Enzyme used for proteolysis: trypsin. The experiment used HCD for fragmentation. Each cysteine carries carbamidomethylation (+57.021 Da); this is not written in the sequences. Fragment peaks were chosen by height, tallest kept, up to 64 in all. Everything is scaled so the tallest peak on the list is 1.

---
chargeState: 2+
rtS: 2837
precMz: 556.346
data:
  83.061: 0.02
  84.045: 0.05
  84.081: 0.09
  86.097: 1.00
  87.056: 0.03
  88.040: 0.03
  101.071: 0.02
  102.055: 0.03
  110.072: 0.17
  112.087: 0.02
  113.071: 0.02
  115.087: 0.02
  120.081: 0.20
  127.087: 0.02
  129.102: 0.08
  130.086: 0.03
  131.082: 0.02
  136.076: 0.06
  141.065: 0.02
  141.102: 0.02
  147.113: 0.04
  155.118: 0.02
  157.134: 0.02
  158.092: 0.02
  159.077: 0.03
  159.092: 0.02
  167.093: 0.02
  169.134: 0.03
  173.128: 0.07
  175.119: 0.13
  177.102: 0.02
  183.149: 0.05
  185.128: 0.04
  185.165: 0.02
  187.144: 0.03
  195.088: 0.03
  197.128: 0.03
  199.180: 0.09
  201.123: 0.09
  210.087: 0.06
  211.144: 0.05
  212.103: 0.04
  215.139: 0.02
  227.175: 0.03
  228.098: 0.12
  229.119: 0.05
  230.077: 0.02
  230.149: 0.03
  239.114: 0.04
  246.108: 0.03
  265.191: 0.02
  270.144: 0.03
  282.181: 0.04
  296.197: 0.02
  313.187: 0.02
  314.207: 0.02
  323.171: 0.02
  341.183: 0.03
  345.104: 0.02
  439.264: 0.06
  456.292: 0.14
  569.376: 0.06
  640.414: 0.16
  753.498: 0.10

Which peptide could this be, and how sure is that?
#1 ASSLLAIPLAR | very strong

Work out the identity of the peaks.
- y1, 175.119
- y4, 456.292
- y5, 569.376
- y6, 640.414
- y7, 753.498
- b2, 159.077
- b3, 246.108
- y1-NH3, 158.092
- y4-NH3, 439.264
- b2-H2O, 141.065
- b3-H2O, 228.098
- b4-H2O, 341.183
- a2, 131.082
- LA-CO internal, 157.134
- SL-CO internal, 173.128
- IP-CO internal, 183.149
- LA internal, 185.128
- LL-CO internal, 199.180
- SL internal, 201.123
- IP internal, 211.144
- LL internal, 227.175
- AIP internal, 282.181
- SLL-H2O internal, 296.197
- SLL internal, 314.207
- Imm-L/I, 86.097
- Imm-R-NH3, 112.087

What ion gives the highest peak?
m/z 86.097 is due to Imm-L/I, that is, the immonium ion of leucine or isoleucine.

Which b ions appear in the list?
b2 and b3.